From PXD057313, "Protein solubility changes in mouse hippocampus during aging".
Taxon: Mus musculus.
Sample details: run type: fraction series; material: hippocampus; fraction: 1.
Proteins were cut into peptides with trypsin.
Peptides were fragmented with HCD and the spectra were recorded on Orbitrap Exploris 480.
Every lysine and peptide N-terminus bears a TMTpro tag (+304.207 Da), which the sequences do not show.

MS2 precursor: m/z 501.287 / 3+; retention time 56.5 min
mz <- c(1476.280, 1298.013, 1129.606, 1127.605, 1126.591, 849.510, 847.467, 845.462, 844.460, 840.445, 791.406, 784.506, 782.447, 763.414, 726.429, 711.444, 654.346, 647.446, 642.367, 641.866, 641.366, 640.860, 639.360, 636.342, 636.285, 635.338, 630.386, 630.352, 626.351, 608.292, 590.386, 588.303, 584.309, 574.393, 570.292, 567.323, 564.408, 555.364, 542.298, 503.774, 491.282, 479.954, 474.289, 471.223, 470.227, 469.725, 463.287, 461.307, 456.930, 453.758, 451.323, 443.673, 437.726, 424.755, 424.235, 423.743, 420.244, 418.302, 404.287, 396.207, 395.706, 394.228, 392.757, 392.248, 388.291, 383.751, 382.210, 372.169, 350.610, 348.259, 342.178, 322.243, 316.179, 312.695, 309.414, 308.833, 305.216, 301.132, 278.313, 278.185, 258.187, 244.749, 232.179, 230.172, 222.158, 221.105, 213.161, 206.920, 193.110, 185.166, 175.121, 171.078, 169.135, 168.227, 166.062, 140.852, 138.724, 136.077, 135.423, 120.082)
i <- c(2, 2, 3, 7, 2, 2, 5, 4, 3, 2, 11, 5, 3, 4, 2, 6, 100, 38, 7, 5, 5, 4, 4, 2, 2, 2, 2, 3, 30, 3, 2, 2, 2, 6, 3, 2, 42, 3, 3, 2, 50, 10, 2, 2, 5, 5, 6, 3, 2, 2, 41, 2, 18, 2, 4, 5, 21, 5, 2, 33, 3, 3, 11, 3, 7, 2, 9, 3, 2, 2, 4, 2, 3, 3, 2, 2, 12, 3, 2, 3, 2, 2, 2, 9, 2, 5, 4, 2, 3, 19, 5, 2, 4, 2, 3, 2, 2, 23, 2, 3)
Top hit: DAYHM[+15.9949]LK, probability 0.99
Calculated monoisotopic mass: 1500.8256 Da
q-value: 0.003
Source protein: ADP-ribosylation factor-binding protein GGA3 (Gga3, Q8BMI3)
Residues: 133-139
Taxon: Mus musculus
Precursor neutral mass: 1500.839 Da
Stretches of unproven order: none
Annotated peaks: immonium Y (136.077), int YH (301.132), whole tag (305.216), int AYH (372.169), a1 (392.248), y4-CH4SO++ (392.757), b4++ (396.207), b1 (420.244), y4++ (424.755), y1 (451.323), a2 (463.287), b5++ (469.725), b5++ iso1 (470.227), prec-CH4SO+++ (479.954), b2 (491.282), y2 (564.408), a3 (626.351), b3-H2O (636.342), y3-CH4SO (647.446), b3 (654.346), y3 (711.444), a4 (763.414), y4-CH4SO (784.506), b4 (791.406)